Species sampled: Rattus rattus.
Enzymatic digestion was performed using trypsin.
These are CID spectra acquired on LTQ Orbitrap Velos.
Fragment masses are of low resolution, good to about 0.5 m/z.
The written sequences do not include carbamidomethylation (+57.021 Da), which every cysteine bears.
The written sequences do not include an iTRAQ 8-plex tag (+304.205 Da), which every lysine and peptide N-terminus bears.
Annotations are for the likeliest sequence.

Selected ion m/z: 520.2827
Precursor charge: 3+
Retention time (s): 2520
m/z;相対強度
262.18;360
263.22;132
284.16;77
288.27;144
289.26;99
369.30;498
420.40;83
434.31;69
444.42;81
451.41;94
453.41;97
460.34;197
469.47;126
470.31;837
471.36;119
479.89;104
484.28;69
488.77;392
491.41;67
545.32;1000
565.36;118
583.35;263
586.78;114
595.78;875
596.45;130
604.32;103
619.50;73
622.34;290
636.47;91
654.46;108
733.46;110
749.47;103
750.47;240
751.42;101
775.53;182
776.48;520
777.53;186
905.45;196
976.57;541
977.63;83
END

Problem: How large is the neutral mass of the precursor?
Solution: Using (m/z − 1.00728) × 3, the mass is 1557.826 Da.

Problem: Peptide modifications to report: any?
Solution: Negative.

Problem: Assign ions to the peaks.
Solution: 369.30: y3 | 470.31: y4 | 583.35: y5 | 654.46: y6 | 469.47: y9²⁺ | 622.34: b3 | 776.48: b5 | 905.45: b6 | 453.41: b6²⁺ | 976.57: b7 | 488.77: b7²⁺ | 545.32: b8²⁺ | 595.78: b9²⁺ | 565.36: y5-H2O | 636.47: y6-H2O | 460.34: y9-H2O²⁺ | 604.32: b3-H2O | 444.42: b6-H2O²⁺ | 479.89: b7-H2O²⁺ | 471.36: y4+i | 777.53: b5+i | 977.63: b7+i

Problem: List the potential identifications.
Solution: {"TDTPGEAITPPR": "very high"}

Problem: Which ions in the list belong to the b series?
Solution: b3, b5, b6, b7, b8 and b9.

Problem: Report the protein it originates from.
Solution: LRP chaperone MESD (Mesd, Q5U2R7, Rattus norvegicus), residues 30 to 41.

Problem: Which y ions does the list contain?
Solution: y3, y4, y5, y6 and y9.